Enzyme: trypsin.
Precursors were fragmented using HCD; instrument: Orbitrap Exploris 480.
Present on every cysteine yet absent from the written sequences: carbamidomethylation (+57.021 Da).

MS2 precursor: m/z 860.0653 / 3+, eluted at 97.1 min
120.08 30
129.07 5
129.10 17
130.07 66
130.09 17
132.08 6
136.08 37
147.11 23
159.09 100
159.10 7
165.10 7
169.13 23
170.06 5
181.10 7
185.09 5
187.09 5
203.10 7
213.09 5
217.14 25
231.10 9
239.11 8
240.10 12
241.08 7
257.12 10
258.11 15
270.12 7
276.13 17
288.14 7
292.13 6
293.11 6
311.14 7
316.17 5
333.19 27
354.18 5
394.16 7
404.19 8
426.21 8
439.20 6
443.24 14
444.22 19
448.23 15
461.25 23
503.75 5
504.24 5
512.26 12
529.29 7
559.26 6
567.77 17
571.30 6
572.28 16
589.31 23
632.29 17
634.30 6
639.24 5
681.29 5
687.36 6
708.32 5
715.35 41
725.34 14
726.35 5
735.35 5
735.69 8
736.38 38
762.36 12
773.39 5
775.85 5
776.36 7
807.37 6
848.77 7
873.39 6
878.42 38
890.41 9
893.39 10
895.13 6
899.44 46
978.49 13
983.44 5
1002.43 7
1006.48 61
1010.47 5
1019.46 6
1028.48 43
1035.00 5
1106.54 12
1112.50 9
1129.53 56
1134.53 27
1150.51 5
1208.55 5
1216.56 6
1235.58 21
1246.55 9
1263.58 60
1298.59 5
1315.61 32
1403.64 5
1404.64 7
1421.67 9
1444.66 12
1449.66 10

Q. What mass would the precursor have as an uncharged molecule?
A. 2577.174 Da = 3 × (m/z − 1.00728).

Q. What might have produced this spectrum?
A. LMQRGEYQQEWTEYFQQWK
Posterior probability: 99%

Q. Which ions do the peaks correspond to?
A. {"159.09": "immonium W", "1006.48": "b8", "1263.58": "b10", "1129.53": "y8", "899.44": "y6", "1028.48": "y7", "715.35": "b6", "878.42": "b7", "736.38": "y5", "136.08": "immonium Y", "1315.61": "y9", "120.08": "immonium F", "1134.53": "b9", "333.19": "y2", "217.14": "a2", "461.25": "y3", "147.11": "y1", "589.31": "y4", "1235.58": "a10", "444.22": "y3-NH3", "632.29": "b10^2", "130.09": "y1-NH3", "567.77": "b9^2", "276.13": "int FQ", "129.10": "y1-H2O", "572.28": "y4-NH3", "258.11": "int QE", "443.24": "y3-H2O", "725.34": "b11^2", "978.49": "a8", "1444.66": "y10", "1106.54": "a9", "240.10": "int QE-H2O", "1449.66": "b11", "257.12": "int QQ", "231.10": "int TE", "1112.50": "y8-NH3", "1421.67": "a11", "1246.55": "b10-NH3", "404.19": "int FQQ", "776.36": "b12^2+i", "311.14": "int YF", "270.12": "int WT-H2O", "529.29": "b4", "288.14": "int WT", "394.16": "int TEY", "203.10": "int TE-CO", "292.13": "int YQ", "571.30": "y4-H2O", "559.26": "b9-NH3^2", "687.36": "a6", "293.11": "int EY", "439.20": "int YFQ", "775.85": "b12^2", "213.09": "int TE-H2O", "504.24": "b8^2+i", "503.75": "b8^2", "1298.59": "y9-NH3", "1010.47": "y7-H2O", "316.17": "y2-NH3"}